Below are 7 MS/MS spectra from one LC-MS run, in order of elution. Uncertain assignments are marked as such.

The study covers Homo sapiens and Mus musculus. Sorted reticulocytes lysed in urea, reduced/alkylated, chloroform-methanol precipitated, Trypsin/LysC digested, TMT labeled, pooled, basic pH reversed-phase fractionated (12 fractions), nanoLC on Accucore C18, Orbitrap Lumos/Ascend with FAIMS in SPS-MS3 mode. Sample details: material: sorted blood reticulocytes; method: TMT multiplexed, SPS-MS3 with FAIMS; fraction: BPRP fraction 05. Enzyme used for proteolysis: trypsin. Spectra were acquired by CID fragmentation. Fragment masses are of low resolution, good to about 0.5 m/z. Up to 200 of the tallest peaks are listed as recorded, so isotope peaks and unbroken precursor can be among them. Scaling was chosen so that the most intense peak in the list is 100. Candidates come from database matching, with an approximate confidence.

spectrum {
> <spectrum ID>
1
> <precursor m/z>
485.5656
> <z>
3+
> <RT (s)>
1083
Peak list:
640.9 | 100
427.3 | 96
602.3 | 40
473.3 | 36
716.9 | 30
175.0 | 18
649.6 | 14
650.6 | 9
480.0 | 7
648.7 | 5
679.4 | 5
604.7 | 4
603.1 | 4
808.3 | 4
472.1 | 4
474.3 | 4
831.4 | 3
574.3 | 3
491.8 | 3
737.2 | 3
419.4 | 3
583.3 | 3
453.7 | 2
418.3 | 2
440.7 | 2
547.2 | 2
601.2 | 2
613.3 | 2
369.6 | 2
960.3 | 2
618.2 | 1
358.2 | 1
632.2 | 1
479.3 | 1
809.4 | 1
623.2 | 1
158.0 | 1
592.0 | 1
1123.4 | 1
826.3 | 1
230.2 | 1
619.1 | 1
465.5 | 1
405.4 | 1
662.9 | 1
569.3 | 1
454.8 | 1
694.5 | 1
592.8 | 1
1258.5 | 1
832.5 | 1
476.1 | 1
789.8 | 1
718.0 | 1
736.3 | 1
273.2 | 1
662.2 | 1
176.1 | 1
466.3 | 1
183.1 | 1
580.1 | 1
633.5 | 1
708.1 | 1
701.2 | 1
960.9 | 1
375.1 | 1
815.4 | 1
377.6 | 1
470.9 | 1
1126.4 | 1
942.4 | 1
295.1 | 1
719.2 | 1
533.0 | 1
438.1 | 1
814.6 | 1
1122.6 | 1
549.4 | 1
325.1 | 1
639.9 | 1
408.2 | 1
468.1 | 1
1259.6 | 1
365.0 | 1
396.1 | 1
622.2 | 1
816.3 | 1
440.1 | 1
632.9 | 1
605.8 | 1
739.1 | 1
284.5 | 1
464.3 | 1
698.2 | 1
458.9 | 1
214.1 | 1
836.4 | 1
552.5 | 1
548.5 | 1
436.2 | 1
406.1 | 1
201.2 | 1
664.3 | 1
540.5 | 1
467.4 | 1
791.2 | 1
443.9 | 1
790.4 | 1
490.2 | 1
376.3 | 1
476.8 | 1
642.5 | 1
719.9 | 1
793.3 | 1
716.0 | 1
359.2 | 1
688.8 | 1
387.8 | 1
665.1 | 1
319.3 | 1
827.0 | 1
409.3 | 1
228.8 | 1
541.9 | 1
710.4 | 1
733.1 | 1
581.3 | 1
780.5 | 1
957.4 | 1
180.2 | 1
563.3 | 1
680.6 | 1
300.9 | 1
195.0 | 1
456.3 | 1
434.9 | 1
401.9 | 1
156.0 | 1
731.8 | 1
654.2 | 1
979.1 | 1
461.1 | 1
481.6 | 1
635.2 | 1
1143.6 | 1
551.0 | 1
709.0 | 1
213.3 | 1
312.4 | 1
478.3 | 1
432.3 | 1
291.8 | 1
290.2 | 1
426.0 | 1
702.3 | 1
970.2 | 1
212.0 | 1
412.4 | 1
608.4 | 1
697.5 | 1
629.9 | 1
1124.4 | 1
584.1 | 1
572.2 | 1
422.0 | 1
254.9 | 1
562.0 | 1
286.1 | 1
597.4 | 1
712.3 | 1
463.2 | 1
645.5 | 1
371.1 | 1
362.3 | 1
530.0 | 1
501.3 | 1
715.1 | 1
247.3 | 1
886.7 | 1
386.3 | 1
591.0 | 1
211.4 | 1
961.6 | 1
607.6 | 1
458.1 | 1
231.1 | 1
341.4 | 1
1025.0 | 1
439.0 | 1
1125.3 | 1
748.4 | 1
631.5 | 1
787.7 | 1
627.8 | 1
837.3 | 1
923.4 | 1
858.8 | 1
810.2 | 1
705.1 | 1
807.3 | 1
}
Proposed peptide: no reliable match
Observed mass: 1453.675 Da

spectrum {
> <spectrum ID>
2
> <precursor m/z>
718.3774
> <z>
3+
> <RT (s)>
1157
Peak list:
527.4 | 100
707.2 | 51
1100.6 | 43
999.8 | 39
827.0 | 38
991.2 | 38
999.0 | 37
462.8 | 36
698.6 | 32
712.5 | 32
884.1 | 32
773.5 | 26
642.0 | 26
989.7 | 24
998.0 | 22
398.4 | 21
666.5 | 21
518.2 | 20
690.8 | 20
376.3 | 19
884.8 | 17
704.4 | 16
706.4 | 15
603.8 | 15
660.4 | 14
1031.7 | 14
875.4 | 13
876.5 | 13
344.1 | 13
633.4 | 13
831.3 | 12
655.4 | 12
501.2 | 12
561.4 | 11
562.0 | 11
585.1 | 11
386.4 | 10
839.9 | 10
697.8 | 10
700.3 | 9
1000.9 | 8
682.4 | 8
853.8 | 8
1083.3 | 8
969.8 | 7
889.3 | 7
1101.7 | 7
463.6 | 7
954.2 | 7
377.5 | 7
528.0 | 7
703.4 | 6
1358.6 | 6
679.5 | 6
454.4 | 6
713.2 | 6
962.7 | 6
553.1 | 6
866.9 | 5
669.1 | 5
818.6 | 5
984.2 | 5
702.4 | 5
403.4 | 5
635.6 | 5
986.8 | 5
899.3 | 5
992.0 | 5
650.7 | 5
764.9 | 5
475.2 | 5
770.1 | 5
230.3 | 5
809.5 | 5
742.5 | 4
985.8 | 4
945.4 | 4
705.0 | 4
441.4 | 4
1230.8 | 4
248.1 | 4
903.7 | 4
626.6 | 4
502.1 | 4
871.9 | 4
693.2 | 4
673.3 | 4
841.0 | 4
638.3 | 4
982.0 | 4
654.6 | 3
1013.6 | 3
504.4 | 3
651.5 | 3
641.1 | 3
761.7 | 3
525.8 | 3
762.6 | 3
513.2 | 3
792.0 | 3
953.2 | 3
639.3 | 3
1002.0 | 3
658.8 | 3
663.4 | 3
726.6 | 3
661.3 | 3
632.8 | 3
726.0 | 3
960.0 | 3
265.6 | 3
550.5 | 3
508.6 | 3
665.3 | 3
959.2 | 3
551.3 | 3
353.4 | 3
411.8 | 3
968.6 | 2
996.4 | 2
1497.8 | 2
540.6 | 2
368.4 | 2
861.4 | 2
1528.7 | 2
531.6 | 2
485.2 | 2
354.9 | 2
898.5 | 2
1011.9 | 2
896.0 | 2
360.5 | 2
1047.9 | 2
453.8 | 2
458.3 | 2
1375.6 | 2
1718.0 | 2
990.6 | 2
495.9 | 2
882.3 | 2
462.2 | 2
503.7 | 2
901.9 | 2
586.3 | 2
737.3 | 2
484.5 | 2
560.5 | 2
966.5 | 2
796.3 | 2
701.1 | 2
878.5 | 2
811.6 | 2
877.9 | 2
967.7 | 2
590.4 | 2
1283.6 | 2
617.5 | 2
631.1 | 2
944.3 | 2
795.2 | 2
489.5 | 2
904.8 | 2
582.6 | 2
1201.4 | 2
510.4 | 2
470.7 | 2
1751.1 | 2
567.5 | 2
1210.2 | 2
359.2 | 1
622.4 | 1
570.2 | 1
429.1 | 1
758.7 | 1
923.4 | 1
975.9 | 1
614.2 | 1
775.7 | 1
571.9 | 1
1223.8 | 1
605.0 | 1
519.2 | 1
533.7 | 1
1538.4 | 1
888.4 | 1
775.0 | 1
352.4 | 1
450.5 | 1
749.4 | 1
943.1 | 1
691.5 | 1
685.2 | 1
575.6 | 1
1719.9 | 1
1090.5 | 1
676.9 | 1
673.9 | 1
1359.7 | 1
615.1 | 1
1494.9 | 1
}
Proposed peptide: [TMT6plex]-RDIQENDEEAVQVK[TMT6plex] + a sodium ion in place of a proton (+21.982 Da) (site open)
Est. probability: 90%
Observed mass: 2152.110 Da
Peak identities:
376.3,y1
386.4,b1
462.8,y6^2
501.2,b2
502.1,b2 13C
518.2,y7-H2O^2
527.4,y7^2
585.1,y8^2
642.0,y9^2
690.8,b9^2
702.4,y4
706.4,y10^2
712.5,parent-H2O^3
742.5,b4
773.5,y5
827.0,y12^2
831.3,b12-H2O^2 or b12-NH3^2
839.9,b12^2
875.4,y13-H2O^2
884.1,y13^2
968.6,b6-NH3
1100.6,b7
1101.7,b7 13C

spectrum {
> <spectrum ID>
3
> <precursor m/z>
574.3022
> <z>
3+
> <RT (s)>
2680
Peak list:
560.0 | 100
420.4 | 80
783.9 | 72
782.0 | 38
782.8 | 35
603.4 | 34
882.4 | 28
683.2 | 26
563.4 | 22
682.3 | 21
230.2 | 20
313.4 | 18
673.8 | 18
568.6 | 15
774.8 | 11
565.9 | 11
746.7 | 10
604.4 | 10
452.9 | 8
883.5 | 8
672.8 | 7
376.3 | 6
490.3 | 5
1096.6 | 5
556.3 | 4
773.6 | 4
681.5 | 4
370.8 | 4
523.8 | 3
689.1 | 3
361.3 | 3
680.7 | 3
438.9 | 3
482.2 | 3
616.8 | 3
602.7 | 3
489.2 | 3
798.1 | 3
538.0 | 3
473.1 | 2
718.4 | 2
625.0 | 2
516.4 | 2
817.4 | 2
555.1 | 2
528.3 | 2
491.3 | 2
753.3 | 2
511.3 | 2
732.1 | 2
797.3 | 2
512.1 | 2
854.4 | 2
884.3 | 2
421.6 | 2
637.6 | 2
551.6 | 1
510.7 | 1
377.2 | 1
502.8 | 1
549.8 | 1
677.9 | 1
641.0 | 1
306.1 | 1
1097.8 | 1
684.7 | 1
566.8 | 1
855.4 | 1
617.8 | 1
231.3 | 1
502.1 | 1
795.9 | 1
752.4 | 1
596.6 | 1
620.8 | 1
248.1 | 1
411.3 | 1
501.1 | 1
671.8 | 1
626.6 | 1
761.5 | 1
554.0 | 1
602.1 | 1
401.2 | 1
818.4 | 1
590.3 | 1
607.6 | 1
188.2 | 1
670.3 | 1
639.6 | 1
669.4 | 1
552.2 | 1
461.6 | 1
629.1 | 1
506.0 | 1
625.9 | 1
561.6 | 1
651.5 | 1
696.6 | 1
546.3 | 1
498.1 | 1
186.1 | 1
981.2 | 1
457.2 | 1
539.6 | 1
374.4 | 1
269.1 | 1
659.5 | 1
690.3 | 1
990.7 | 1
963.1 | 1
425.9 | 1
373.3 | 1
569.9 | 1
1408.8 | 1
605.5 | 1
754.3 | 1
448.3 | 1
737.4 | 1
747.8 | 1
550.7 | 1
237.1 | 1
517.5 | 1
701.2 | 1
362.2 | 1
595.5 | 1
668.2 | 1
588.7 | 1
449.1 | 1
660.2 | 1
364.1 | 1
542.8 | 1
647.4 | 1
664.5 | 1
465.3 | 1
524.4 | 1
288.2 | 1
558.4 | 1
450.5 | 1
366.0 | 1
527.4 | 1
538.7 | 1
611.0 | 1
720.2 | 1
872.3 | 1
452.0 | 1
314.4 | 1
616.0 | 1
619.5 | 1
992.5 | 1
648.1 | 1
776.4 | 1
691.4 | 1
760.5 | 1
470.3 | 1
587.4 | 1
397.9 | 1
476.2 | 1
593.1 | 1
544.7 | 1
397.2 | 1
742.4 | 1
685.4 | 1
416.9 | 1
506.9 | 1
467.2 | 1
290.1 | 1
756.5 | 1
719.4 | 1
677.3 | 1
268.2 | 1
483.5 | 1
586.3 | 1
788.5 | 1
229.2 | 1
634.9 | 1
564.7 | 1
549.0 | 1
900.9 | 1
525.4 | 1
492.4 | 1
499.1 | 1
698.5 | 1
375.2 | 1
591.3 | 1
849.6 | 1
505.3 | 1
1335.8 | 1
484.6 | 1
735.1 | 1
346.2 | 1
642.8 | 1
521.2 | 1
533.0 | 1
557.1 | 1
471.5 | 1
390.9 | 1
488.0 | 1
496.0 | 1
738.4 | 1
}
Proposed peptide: no peptide assigned
Observed mass: 1719.885 Da

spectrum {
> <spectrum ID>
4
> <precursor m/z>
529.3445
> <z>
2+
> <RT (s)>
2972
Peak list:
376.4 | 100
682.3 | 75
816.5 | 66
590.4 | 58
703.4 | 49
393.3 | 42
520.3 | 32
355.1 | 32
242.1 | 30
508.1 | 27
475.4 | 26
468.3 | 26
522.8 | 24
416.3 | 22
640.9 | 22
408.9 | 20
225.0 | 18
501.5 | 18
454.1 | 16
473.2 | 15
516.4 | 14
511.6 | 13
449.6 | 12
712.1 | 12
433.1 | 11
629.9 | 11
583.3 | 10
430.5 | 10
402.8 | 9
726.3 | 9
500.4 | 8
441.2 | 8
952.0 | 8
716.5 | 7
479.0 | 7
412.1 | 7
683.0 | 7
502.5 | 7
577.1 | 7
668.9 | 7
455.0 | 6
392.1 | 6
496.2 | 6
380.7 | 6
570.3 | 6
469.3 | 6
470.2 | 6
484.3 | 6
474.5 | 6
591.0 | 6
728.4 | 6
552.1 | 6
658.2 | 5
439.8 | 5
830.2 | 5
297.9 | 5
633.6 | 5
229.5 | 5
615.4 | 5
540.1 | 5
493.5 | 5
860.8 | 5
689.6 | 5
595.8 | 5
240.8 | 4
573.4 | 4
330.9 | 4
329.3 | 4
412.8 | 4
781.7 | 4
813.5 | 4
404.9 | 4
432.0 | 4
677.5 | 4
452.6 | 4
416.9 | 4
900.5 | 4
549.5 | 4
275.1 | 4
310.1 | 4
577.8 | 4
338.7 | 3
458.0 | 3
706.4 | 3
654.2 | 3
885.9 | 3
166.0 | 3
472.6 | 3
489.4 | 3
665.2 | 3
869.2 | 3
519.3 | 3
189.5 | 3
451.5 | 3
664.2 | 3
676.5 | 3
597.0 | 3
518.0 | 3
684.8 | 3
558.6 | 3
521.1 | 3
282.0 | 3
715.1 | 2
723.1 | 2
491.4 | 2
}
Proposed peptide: LQLLDVK[TMT6plex]
Est. probability: 99%
Precursor error: -0.1 ppm | Share of listed intensity explained: 47% | Backbone bonds with an ion: 5 of 6 | Observed mass: 1056.674 Da
Peak identities:
225.0,b2-NH3
242.1,b2
355.1,b3
376.4,y1
408.9,y5^2
468.3,b4
469.3,b4 13C
475.4,y2
520.3,parent-H2O^2
583.3,b5
590.4,y3
682.3,b6
703.4,y4
816.5,y5

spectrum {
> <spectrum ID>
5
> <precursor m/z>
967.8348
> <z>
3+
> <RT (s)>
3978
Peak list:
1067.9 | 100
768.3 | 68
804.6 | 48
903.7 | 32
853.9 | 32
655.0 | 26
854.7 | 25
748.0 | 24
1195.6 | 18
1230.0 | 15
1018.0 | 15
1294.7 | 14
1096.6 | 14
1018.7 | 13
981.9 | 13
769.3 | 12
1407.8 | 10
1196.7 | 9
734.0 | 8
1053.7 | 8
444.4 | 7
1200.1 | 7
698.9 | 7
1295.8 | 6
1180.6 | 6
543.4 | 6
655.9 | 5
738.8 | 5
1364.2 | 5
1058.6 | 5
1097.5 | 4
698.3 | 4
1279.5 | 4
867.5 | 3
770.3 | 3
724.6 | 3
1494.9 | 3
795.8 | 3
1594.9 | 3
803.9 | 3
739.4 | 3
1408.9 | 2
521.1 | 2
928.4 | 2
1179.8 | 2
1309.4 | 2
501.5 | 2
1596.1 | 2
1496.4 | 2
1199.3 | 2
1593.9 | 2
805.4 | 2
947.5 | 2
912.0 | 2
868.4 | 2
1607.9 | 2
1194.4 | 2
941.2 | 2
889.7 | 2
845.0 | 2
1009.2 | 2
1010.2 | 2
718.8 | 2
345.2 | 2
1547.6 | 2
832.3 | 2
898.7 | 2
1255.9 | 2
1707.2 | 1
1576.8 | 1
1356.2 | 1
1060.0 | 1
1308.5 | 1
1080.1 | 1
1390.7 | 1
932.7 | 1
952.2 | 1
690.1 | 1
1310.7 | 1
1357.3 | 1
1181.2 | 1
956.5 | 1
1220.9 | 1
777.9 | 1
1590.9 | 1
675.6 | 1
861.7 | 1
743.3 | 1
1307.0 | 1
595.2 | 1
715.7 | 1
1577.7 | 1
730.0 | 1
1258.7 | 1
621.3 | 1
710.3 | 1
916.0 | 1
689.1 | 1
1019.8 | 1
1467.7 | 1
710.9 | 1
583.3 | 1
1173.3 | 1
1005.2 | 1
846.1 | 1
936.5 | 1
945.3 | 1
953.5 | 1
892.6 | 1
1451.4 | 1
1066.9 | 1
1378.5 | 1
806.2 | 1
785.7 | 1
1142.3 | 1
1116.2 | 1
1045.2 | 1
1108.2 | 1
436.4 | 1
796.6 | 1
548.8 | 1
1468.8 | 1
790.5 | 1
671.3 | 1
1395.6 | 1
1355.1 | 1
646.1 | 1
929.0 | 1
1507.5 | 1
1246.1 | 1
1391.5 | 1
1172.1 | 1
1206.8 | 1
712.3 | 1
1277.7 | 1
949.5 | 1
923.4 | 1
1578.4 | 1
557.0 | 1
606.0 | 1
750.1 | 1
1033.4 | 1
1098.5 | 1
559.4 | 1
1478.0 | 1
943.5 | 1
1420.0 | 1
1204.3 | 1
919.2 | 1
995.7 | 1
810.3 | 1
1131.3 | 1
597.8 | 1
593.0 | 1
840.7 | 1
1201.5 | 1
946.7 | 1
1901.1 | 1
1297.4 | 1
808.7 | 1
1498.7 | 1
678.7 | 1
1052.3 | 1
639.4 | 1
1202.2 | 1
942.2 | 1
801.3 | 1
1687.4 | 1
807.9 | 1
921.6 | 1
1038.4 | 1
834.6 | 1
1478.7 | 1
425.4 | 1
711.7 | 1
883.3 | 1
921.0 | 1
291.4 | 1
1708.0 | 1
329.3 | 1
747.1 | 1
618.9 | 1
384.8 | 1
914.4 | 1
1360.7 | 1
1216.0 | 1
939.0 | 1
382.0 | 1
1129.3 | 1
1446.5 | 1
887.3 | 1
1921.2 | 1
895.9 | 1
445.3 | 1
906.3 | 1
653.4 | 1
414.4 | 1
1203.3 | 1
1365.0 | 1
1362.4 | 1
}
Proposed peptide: [TMT6plex]-DRPQEADGID[Dehydrated]SVIVVDNVPQVGPDR
Est. probability: 50%
Also possible: [TMT6plex]-DRPQEAD[Dehydrated]GIDSVIVVDNVPQVGPDR (confidence 20%); [TMT6plex]-DRPQE[Dehydrated]ADGIDSVIVVDNVPQVGPDR (confidence 10%)
Observed mass: 2900.483 Da
Peak identities for the leading candidate:
444.4,y4
445.3,y4 13C
501.5,b2
543.4,y5
655.0,b10^2
748.0,b12^2
768.3,y7
769.3,y7 13C
804.6,b13^2
853.9,b14^2
867.5,y8
868.4,y8 13C
903.7,b15^2
981.9,y9
1018.0,b17^2
1058.6,b18-H2O^2
1067.9,b18^2
1096.6,y10
1097.5,y10 13C
1180.6,b20^2
1195.6,y11
1196.7,y11 13C
1230.0,b21^2
1279.5,y24^2
1294.7,y12
1295.8,y12 13C
1364.2,b24^2
1407.8,y13
1408.9,y13 13C
1494.9,b12
1593.9,y15

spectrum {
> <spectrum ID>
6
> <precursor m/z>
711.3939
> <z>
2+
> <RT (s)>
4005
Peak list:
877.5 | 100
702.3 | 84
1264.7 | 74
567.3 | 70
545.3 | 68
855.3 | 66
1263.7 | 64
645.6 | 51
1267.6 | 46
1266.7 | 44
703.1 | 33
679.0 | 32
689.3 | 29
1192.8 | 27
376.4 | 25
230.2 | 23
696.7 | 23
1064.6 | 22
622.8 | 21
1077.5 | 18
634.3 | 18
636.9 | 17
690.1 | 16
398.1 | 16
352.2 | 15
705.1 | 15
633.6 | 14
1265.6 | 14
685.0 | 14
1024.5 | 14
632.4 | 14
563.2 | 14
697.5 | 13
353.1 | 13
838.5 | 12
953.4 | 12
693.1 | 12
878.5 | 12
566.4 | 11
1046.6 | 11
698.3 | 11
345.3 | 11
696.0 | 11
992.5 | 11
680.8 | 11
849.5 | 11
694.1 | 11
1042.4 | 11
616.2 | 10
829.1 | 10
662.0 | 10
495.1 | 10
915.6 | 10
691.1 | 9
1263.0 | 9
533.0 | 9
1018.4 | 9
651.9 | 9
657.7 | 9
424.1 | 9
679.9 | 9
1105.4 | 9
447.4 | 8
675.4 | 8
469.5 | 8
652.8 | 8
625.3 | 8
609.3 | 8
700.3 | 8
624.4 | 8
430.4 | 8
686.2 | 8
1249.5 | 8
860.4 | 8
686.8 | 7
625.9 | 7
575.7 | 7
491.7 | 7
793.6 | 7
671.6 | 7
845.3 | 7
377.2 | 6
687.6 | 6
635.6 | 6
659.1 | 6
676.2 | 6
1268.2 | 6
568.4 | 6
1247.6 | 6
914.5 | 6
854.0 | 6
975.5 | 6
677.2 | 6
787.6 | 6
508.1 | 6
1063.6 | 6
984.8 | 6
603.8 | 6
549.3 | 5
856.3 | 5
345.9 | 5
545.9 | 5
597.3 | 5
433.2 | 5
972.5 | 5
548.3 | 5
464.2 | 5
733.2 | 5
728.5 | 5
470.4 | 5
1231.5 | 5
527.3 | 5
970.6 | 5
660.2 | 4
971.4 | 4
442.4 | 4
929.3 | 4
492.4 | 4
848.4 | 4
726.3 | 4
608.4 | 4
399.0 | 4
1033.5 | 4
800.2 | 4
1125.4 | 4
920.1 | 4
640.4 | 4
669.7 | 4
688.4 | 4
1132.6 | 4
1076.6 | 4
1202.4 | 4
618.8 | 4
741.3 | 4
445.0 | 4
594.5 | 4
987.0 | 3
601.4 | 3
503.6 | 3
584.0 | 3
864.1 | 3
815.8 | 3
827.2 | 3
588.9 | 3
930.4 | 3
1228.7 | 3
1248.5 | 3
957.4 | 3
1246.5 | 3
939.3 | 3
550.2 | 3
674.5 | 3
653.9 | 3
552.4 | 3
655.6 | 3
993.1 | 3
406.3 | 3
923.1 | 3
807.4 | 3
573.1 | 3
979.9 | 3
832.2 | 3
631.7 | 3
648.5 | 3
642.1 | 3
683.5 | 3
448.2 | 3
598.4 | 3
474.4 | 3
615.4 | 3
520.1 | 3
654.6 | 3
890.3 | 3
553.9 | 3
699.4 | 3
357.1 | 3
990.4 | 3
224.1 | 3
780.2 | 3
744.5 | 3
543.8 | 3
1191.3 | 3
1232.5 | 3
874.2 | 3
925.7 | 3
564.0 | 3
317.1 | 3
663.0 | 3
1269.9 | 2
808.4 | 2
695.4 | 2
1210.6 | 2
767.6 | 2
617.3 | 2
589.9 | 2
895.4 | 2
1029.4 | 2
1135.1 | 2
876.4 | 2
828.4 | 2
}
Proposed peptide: none found
Observed mass: 1420.773 Da

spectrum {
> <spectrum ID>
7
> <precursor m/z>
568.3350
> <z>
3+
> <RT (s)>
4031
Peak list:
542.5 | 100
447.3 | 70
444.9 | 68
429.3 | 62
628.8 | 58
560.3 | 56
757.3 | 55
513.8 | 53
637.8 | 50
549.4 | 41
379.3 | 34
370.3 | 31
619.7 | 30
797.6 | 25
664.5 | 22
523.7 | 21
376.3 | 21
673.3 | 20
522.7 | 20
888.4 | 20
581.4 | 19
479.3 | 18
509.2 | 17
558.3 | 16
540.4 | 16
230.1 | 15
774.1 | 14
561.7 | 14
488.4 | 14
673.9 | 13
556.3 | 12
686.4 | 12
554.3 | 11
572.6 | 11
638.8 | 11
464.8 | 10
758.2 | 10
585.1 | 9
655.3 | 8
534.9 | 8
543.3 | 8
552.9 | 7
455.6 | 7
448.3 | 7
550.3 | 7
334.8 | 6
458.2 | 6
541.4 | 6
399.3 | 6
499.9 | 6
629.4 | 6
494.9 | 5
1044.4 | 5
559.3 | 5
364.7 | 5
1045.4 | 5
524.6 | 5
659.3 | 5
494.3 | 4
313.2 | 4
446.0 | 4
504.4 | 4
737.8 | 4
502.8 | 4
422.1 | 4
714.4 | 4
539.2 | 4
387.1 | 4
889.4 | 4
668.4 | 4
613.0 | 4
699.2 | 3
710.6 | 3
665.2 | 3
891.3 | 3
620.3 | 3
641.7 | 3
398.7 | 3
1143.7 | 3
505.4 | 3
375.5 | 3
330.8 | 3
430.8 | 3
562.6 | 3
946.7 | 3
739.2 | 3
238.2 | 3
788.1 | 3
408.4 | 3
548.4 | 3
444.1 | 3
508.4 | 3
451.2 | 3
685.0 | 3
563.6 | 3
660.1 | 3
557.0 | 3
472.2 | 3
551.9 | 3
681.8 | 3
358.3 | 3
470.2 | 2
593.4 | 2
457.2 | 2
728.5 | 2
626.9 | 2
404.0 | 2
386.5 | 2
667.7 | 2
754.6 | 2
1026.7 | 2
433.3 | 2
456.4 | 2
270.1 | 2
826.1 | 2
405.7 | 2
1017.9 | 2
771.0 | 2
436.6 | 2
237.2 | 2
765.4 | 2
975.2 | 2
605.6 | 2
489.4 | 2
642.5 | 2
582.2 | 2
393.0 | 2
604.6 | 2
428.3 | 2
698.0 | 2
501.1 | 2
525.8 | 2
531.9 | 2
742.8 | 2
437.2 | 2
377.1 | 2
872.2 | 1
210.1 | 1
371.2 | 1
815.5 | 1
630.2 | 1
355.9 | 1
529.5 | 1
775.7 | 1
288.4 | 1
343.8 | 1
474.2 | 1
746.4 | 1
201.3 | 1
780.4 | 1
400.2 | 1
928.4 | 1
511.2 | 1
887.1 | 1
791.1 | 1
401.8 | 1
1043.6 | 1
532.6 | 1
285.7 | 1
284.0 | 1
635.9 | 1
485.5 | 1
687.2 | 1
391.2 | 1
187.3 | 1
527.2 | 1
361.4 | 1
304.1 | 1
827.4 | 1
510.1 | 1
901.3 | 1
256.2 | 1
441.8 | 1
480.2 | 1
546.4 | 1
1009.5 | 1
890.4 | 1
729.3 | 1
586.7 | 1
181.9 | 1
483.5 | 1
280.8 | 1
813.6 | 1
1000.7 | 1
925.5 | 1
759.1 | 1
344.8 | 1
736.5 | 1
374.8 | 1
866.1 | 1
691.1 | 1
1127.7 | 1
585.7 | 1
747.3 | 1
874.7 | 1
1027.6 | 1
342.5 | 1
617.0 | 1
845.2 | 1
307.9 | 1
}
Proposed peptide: [TMT6plex]-NQLTAMSS[Dehydrated]VLAK[TMT6plex]
Est. probability: 80%
Also possible: [TMT6plex]-NQLTAMS[Dehydrated]SVLAK[TMT6plex] (confidence 10%)
Observed mass: 1701.983 Da
Peak identities for the leading candidate:
376.3,y1
377.1,y1 13C
379.3,b5^2
429.3,y2-H2O
444.9,b6^2
447.3,y2
448.3,y2 13C
464.8,y7-H2O^2
472.2,b2
479.3,b7-H2O^2
488.4,b7^2
509.2,y8^2
513.8,b8-H2O^2
522.7,b8^2
560.3,y3
572.6,b9^2
585.1,b3
619.7,b10-H2O^2
628.8,b10^2
655.3,b11-H2O^2
664.5,b11^2
686.4,b4
687.2,b4 13C
728.5,y5
757.3,b5
758.2,b5 13C
888.4,b6
889.4,b6 13C
1044.4,b8